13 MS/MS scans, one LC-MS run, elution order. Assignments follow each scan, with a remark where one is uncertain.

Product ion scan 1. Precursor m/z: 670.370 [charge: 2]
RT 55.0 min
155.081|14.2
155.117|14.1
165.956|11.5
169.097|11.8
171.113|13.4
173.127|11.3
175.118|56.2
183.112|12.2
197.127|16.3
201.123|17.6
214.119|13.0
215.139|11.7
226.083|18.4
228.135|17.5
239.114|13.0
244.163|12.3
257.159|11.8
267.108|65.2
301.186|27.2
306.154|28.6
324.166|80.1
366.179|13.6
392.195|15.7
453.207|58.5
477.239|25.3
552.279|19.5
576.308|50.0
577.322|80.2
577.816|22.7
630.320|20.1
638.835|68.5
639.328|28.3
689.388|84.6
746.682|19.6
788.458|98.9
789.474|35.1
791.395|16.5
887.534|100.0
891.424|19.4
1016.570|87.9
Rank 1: no peptide assigned

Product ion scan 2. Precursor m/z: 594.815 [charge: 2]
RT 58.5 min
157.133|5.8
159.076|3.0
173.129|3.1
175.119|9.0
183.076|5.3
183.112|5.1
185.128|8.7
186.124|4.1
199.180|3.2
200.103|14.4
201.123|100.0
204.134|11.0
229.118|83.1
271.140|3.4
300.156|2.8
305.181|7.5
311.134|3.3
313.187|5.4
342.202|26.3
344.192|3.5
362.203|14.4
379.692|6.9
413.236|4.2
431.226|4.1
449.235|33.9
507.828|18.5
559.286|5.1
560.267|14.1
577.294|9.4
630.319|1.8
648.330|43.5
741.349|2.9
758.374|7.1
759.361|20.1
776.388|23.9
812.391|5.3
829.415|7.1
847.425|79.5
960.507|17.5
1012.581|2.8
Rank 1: not identified

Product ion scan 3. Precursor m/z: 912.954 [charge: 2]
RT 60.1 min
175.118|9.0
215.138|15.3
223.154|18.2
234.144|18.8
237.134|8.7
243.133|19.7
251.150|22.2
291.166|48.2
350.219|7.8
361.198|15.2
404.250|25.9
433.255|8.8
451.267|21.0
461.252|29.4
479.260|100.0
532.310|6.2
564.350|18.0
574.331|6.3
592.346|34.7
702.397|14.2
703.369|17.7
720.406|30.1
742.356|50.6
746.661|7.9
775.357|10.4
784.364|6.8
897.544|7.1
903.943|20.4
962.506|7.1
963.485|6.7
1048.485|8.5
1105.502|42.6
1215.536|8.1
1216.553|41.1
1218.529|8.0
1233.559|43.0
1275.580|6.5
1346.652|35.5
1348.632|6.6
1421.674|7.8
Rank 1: EIVHIQGGQC(+57.02)GNQIGSK (0.75)
Matched peaks: a2 (215.138); internal HI-28 (223.154); y2 (234.144); internal VH (237.134); b2 (243.133); internal HI (251.150); y3 (291.166); internal IVH (350.219); y4 (404.250); a4 (451.267); b4-18 (461.252); b4 (479.260); y5 (532.310); a5 (564.350); b5-18 (574.331); b5 (592.346); b6-18 (702.397); y7 (703.369); b6 (720.406); y14^2 (742.356); prec-18^2 (903.943); b9 (962.506); y10 (1048.485); y11 (1105.502); y12-18 (1215.536); y12-17 (1216.553); y12 (1233.559); b12-18 (1275.580); y13 (1346.652); b13 (1421.674)

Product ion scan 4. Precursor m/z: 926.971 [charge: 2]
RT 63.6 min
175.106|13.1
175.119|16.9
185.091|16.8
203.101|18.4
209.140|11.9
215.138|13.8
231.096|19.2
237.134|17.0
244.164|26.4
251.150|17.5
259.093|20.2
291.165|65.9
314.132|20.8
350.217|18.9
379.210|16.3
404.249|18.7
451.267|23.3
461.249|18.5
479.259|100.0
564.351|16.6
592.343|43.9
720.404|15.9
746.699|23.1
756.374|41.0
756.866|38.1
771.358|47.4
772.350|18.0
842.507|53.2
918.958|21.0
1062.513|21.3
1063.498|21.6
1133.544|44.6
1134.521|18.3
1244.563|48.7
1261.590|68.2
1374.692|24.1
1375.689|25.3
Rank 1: EIVHIQAGQC(+71.04)GNQIGSK (0.30) or EIVHLQAGQC(+71.04)GNQIGSK (0.05)
Matched peaks for the leading candidate: internal VH-28 (209.140); a2 (215.138); internal VH (237.134); internal HI (251.150); y3 (291.165); internal IVH (350.217); internal HIQ (379.210); y4 (404.249); a4 (451.267); b4-18 (461.249); b4 (479.259); a5 (564.351); b5 (592.343); b6 (720.404); y14^2 (756.374); y10 (1062.513); y11 (1133.544); y12-17 (1244.563); y12 (1261.590); y13 (1374.692); y13 13C (1375.689)

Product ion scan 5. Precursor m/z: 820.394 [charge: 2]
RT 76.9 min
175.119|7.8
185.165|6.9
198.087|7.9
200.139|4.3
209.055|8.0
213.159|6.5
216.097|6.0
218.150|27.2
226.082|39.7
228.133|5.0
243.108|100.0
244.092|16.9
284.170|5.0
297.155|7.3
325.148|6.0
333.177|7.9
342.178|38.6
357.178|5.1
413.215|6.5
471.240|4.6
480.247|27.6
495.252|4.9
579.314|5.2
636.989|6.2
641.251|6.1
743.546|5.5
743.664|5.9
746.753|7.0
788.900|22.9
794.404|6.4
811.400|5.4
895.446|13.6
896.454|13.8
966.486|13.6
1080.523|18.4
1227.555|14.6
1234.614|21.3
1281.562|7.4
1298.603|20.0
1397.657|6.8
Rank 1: NQVAM(+15.99)NATNTVFDAK (0.75)
Matched peaks: internal TN-18 (198.087); y2-18 (200.139); internal TN (216.097); y2 (218.150); b2-17 (226.082); internal QV (228.133); b2 (243.108); b3-17 (325.148); y3 (333.177); b3 (342.178); b4 (413.215); y4 (480.247); y5 (579.314); y7 (794.404); y8 (895.446); y8 13C (896.454); y9 (966.486); y10 (1080.523); y11 (1227.555); y12-17 (1281.562); y12 (1298.603); y13 (1397.657)

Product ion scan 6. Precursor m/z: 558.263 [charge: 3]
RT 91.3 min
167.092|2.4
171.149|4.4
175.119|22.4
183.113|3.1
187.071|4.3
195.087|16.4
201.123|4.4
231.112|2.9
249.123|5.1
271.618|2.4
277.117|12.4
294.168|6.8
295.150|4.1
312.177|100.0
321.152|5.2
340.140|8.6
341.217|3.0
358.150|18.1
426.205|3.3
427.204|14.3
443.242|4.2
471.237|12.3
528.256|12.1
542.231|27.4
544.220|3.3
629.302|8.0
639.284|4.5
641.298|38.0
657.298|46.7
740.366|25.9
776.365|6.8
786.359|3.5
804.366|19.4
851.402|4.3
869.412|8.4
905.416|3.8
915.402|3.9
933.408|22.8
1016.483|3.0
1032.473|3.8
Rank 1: HGYIGEFEVVDDHR (0.75)
Matched peaks: a2 (167.092); y1 (175.119); internal GE (187.071); b2 (195.087); internal EF-28 (249.123); y4^2 (271.618); internal EF (277.117); y2-18 (294.168); y2-17 (295.150); y2 (312.177); y5^2 (321.152); b3-18 (340.140); b3 (358.150); y7-18^2 (426.205); y3 (427.204); a4 (443.242); b4 (471.237); b5 (528.256); y4 (542.231); a6 (629.302); b6-18 (639.284); y5 (641.298); b6 (657.298); y6 (740.366); b7-18 (786.359); b7 (804.366); y7-18 (851.402); y7 (869.412); a8 (905.416); b8-18 (915.402); b8 (933.408); y8 (1016.483); b9 (1032.473)

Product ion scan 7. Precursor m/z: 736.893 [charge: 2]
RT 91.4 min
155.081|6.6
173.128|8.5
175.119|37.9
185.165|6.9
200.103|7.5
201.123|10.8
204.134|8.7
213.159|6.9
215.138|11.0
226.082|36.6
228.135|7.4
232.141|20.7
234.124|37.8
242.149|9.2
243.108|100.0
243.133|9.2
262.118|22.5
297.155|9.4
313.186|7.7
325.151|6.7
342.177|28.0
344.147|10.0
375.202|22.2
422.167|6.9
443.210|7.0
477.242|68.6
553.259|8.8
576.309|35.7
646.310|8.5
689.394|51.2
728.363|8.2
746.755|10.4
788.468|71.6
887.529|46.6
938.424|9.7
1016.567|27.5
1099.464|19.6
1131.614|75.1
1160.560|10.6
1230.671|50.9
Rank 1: NQVDEVVLVGGSTR (0.75)
Matched peaks: y1 (175.119); internal VL-28 (185.165); internal VL (213.159); b2-17 (226.082); internal QV (228.135); b2 (243.108); b3-17 (325.151); b3 (342.177); internal VDE (344.147); internal VDEV (443.210); y5 (477.242); y6 (576.309); y7 (689.394); y8 (788.468); y9 (887.529); y10 (1016.567); y12 (1230.671)

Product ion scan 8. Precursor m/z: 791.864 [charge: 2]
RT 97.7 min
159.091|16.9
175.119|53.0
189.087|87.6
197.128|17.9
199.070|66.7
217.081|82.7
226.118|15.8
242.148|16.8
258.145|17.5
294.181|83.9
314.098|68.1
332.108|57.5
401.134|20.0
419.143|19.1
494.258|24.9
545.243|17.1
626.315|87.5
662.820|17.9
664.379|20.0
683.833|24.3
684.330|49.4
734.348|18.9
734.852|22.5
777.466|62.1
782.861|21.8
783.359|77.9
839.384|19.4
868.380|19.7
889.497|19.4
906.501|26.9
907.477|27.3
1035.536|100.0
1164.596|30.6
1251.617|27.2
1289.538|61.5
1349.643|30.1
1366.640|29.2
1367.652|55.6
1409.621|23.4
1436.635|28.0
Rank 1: DTDSEEELKE(+14.02)AFR (0.50) or DTDSEEELK(+14.02)EAFR (0.35)
Matched peaks for the leading candidate: y1 (175.119); a2 (189.087); b2-18 (199.070); b2 (217.081); b3-18 (314.098); b3 (332.108); b4-18 (401.134); b4 (419.143); y10^2 (626.315); y5 (664.379); y11^2 (683.833); y12^2 (734.348); y12^2 13C (734.852); y6 (777.466); prec-18^2 (782.861); prec-17^2 (783.359); y7 (906.501); y8 (1035.536); y9 (1164.596); y10 (1251.617); y11-17 (1349.643); y11 (1366.640)

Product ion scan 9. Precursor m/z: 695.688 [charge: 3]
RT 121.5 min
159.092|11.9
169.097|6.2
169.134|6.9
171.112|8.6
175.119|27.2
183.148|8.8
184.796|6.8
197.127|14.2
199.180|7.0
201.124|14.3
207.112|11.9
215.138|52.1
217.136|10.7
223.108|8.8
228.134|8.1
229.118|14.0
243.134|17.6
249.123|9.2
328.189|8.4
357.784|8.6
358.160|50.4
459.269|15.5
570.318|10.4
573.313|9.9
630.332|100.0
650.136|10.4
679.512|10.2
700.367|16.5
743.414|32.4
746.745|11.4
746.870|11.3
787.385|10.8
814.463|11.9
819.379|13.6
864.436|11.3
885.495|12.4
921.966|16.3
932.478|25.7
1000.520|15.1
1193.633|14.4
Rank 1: LEDLVEQ(+0.98)EKDAALGNGGLGR (0.90)
Formula: C87H145N25O34; Calculated monoisotopic mass: 2084.0386 Da; Matched intensity: 65%; Residues whose order the peaks leave open: L1-E2, L4-V5, E6-K9, G16-G19
Matched peaks: internal LG (171.112); y1 (175.119); internal DL-28 (201.124); a2 (215.138); internal GGL (228.134); internal DL (229.118); b2 (243.134); internal DLV (328.189); b3 (358.160); y5 (459.269); b5 (570.318); y6 (573.313); y7 (630.332); y8 (743.414); y9 (814.463); y17^2 (864.436); y10 (885.495); y18^2 (921.966); y11 (1000.520)

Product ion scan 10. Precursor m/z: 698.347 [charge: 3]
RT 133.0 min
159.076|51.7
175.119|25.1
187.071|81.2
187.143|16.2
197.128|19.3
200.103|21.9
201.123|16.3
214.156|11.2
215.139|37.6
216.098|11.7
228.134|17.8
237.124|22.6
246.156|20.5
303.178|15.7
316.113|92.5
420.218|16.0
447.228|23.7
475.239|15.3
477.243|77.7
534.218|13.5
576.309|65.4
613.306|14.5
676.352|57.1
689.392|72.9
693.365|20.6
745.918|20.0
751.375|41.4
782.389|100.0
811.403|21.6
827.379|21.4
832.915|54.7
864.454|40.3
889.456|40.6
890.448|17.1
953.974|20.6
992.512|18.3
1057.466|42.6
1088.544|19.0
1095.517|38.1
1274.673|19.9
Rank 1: DAELTPDAIDQNVLVGGSTR plus a sodium ion in place of a proton (+21.982 Da), site not determined (0.90)
Matched peaks: a2 (159.076); y1 (175.119); b2 (187.071); internal LT-28 (187.143); internal LT-18 (197.128); internal LT (215.139); b3 (316.113); y4 (420.218); y5 (477.243); internal PDAID(+21.98) (534.218); y6 (576.309); y13^2 (676.352); y7 (689.392); y15^2 (782.389); y16^2 (832.915); y17^2 (889.456); y18^2 (953.974)

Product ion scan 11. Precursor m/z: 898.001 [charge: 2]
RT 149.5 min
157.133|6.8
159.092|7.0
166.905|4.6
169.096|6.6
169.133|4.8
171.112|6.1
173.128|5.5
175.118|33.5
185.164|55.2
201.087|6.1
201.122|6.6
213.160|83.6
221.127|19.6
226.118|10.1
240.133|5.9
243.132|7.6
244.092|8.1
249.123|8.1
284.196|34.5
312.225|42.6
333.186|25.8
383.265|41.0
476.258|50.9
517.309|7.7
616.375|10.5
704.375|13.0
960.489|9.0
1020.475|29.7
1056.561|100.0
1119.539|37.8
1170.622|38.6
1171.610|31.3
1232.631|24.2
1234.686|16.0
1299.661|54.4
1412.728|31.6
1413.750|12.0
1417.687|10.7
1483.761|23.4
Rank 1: VIVAIENPEDVVAISAR (0.99)
Formula: C79H135N21O26; Calculated monoisotopic mass: 1793.9887 Da; Matched intensity: 66%; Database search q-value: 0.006; Residues whose order the peaks leave open: V1-I2, P8-V11, A13-I14, S15-A16
Matched peaks: internal VA (171.112); internal IS-28 (173.128); y1 (175.118); a2 (185.164); internal IS (201.122); b2 (213.160); internal IE (243.132); internal EN (244.092); internal IVA (284.196); b3 (312.225); y3 (333.186); b4 (383.265); y5 (517.309); y6 (616.375); y10 (1056.561); y11 (1170.622); y12 (1299.661); y13 (1412.728); y14 (1483.761)

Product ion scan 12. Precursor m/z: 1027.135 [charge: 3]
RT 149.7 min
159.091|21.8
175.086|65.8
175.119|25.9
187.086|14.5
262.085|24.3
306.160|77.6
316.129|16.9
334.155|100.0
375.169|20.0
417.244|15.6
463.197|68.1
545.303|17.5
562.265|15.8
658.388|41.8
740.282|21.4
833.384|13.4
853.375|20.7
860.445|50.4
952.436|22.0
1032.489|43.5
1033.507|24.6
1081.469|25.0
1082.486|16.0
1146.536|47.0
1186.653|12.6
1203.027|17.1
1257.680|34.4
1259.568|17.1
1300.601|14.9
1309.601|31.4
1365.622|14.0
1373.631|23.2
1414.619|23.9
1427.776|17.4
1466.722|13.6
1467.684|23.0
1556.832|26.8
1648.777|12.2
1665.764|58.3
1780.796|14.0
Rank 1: FWEVISDEHGIDP(+15.99)TGAYNGDSDLQLER (0.20) or FWEVISDEH(+15.99)GIDPTGAYNGDSDLQLER (0.15)
Matched peaks for the leading candidate: imm W (159.091); y1 (175.119); a2 (306.160); internal WE (316.129); b2 (334.155); y3 (417.244); b3 (463.197); y4 (545.303); b4 (562.265); y5 (658.388); y7 (860.445); y9 (1032.489); y10 (1146.536); y22^2 (1203.027); y23^2 (1259.568); y24-17^2 (1300.601); y11 (1309.601); y25^2 (1373.631)

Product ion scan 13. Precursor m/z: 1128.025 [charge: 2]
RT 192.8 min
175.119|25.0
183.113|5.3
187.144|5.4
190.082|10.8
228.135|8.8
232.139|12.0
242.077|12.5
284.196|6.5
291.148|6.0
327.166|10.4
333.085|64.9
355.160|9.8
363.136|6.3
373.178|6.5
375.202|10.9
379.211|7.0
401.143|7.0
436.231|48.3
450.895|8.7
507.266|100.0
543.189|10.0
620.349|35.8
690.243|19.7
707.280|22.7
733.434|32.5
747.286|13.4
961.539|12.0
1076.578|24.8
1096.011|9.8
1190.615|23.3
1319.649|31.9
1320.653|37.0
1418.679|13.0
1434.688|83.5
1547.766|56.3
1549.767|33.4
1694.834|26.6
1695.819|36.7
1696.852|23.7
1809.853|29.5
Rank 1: DGC(+57.02)LNFIDENDEVLIAGFGR as its M+1 isotope (0.98)
Formula: C97H148N26O34S; Calculated monoisotopic mass: 2253.0372 Da; Matched intensity: 71%; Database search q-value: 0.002; Residues whose order the peaks leave open: D1-C3, L4-N5, E12-V13
Matched peaks: y1 (175.119); internal LN (228.135); y2 (232.139); b3 (333.085); internal LNF (375.202); y3 (379.211); y4 (436.231); y5 (507.266); b5-17 (543.189); y6 (620.349); b6 (707.280); y7 (733.434); y9 (961.539); y10 (1076.578); y11 (1190.615); y12 (1319.649); y12 13C (1320.653); y13 (1434.688); y14 (1547.766); y15 (1694.834)

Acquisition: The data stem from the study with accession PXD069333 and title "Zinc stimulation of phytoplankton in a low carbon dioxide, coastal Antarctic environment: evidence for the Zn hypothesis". Shipboard incubation experiments with natural coastal Antarctic phytoplankton communities tested whether zinc, iron and vitamin B12 limit growth. Seawater was amended with iron, zinc, B12, combinations, or the iron chelator desferrioxamine B, and the biomass was analysed by metaproteomics to detect zinc and iron stress proteins. The protease here was trypsin. Acquired on Orbitrap Fusion.